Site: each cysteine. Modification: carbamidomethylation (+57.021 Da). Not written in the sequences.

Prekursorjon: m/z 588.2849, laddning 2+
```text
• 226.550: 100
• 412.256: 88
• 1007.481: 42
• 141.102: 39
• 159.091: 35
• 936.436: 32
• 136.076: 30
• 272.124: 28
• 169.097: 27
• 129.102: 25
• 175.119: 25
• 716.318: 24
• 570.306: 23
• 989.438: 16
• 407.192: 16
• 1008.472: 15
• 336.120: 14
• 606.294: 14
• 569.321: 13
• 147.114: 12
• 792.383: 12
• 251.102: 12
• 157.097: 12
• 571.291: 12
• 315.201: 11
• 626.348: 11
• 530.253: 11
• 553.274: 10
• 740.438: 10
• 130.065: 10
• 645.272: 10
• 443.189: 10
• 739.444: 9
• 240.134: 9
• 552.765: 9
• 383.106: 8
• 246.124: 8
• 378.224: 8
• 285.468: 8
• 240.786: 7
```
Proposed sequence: APAGSWASCIR (99%)
PTMs: only the fixed ones | Elemental formula: C50H78N16O15S | Theoretical neutral mass: 1174.5553 Da | Mass error: -0.1 ppm | Explained intensity: 28% | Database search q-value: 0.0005 | Source protein: Pre-mRNA-splicing factor RSE1 (FOMPIDRAFT_95487, S8EML1) | Residues: 852-862 | Precursor neutral mass: 1174.555 Da
Labelled peaks: 141.102 = a(2), 159.091 = immonium W, 169.097 = b(2), 175.119 = y(1), 240.134 = b(3), 552.765 = y(10)^2, 792.383 = y(6), 936.436 = y(8), 1007.481 = y(9)

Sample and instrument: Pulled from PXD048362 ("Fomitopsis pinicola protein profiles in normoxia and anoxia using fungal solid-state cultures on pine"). The sample analysed here came from Fomitopsis pinicola. Digest: trypsin. The mass spectrometer used for acquisition was Orbitrap Exploris 480.